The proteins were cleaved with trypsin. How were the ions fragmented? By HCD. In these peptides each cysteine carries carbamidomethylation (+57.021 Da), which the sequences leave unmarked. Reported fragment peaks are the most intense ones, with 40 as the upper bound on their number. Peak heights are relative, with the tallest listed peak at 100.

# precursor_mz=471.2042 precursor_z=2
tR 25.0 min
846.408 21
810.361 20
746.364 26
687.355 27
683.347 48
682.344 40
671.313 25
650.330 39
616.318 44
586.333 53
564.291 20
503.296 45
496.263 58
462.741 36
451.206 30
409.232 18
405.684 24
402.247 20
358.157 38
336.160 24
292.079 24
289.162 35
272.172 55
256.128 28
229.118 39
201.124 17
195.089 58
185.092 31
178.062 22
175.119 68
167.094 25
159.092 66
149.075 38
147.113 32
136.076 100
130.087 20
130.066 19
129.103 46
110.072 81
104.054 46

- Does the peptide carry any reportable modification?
  Yes, the following: oxidation on M3.

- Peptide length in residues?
  Residues: 8.

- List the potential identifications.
  - MCM[Oxidation]TLGGR (0.99)

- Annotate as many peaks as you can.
  104.054,immonium M
175.119,y1
289.162,y3
292.079,b2
402.247,y4
405.684,y7++
503.296,y5
586.333,y6-CH4SO
650.330,y6
746.364,y7-CH4SO
810.361,y7